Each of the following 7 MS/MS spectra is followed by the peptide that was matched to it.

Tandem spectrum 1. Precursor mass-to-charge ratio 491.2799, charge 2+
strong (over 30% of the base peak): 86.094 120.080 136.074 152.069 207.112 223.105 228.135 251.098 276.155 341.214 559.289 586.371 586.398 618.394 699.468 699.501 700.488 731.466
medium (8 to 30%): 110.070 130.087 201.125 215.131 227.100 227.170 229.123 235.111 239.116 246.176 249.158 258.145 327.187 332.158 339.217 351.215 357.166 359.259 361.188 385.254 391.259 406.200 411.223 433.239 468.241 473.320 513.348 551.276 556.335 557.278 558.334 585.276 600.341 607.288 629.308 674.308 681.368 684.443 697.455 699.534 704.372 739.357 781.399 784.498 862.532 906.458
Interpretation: YSIKLTEK (high, 90%)
Interpreted peaks:
imm(L/I) 86.094
y1-NH3+ 130.087
imm(Y) 136.074
a2+ 223.105
b2+ 251.098
y2-H2O+ 258.145
y2+ 276.155
y5+ 618.394
y6+ 731.466

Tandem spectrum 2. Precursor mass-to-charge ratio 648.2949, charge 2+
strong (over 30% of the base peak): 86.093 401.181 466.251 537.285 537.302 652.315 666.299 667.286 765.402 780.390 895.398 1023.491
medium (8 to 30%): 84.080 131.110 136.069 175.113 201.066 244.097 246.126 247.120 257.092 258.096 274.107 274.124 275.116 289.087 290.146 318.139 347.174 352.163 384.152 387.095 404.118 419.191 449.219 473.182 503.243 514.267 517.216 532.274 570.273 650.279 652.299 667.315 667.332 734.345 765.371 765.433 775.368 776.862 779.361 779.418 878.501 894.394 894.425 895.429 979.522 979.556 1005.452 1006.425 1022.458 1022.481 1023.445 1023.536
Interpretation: LC[Carbamidomethyl]QDLPC[Carbamidomethyl]FSR (high, 90%)
Interpreted peaks:
a2+ 246.126
b2+ 274.124
b4+ 517.216
y5+ 666.299
y7+ 894.425
y8-NH3+ 1005.452
y8+ 1022.481

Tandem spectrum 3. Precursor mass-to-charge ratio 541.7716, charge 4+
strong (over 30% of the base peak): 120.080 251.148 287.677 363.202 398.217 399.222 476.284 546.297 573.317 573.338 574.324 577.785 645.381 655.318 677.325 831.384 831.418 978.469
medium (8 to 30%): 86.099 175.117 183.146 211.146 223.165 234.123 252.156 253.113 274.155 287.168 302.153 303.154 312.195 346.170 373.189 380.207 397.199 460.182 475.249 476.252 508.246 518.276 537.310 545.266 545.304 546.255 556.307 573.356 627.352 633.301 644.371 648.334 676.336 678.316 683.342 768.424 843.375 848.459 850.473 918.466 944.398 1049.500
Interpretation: [Acetyl]-SLHQFLLEPITC[Carbamidomethyl]HAWNR (very high, 99%)
Interpreted peaks:
imm(L/I) 86.099
imm(F) 120.080
y1+ 175.117
y3+ 475.249
b4+ 508.246
y9++ 577.785
y10-H2O++ 633.301
b5+ 655.318
y5+ 683.342
y6+ 843.375
y7+ 944.398

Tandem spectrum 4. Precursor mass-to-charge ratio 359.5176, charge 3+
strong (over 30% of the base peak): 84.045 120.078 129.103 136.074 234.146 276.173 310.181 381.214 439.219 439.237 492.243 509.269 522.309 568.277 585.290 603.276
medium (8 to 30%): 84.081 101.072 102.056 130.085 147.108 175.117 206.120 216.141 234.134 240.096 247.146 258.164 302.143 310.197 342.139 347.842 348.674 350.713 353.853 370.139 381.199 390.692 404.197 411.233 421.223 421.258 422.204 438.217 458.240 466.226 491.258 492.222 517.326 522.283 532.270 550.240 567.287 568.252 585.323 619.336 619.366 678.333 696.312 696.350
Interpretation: KFYEQFSK (very high, 98%)
Interpreted peaks:
imm(E-H2O) 84.045
imm(K-NH3) 84.081
imm(Q) 101.072
imm(E) 102.056
imm(F) 120.078
y1-H2O+ 129.103
y1-NH3+ 130.085
imm(Y) 136.074
y2+ 234.146
b2-H2O+ 258.164
b2+ 276.173
b5++ 348.674
y3+ 381.214
a3+ 411.233
b3-H2O+ 421.223
b6++ 422.204
b3+ 439.237
y4-H2O+ 491.258
y4-NH3+ 492.243
y4+ 509.269
b4+ 568.277
b5-H2O+ 678.333

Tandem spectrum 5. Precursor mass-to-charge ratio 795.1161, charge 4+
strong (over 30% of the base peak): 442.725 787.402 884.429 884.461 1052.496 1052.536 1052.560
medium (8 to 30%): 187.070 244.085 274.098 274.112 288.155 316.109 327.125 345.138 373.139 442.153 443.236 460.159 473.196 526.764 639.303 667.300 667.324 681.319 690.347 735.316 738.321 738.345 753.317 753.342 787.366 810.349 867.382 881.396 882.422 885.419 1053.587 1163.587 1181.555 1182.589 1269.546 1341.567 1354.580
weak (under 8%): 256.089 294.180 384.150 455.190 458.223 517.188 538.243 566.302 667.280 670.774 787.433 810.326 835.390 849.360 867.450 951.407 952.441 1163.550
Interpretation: GEGESPPVNGTDEAAGATGDAIEPAPPSQGAEAK (high, 90%)
Interpreted peaks:
b2+ 187.070
int. PPV 294.180
a4+ 345.138
b4+ 373.139
b5-H2O+ 442.153
y9++ 442.725
y5-NH3+ 458.223
b5+ 460.159
y11++ 526.764
y7+ 690.347
b8+ 753.342
y8+ 787.402
b9-H2O+ 849.360
b9+ 867.382
y9+ 884.461
y11+ 1052.536
y12-H2O+ 1163.587
b13+ 1269.546

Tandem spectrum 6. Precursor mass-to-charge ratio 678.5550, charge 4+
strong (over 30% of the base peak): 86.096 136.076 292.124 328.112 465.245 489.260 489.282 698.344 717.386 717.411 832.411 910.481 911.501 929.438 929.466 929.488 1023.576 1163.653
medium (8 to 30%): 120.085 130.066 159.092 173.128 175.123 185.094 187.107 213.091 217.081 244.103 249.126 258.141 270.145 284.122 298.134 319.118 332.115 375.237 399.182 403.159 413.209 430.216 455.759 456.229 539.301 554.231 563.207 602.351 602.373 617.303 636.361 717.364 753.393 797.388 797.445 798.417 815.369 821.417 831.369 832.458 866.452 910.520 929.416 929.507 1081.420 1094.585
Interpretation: AGYVDFENGQWATDDIPDDLNSIR (high, 90%)
Interpreted peaks:
imm(L/I) 86.096
imm(Y) 136.076
imm(W) 159.092
b3+ 292.124
int. PDD 328.112
y3+ 375.237
y8-H2O++ 456.229
y8++ 465.245
y4+ 489.282
y5+ 602.351
y6+ 717.386
y7+ 832.411
y8+ 929.466

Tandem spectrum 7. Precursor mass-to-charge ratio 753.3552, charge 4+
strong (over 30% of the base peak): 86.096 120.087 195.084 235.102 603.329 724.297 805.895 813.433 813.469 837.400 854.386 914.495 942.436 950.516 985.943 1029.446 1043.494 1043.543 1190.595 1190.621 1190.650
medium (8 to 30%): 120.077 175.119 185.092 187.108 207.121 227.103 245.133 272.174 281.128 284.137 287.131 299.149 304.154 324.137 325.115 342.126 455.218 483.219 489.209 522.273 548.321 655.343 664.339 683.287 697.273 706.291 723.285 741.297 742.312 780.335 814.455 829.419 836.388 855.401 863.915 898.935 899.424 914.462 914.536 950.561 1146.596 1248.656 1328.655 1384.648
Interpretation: FSFSGNTLVSSSADPEGHFETPIWIER (high, 90%)
Interpreted peaks:
imm(L/I) 86.096
y1+ 175.119
b2+ 235.102
y2-NH3+ 287.131
y2+ 304.154
int. DPE 342.126
y8++ 522.273
y4+ 603.329
y10-H2O++ 655.343
y10++ 664.339
b7-NH3+ 724.297
y13++ 805.895
y6+ 813.469
b8-H2O+ 836.388
b8+ 854.386
y15++ 898.935
y7+ 914.495
y16++ 942.436
y17++ 985.943
y8+ 1043.543
y9+ 1190.621

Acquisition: Sample from Homo sapiens. Enzyme used for proteolysis: trypsin. MS instrument: TripleTOF 5600.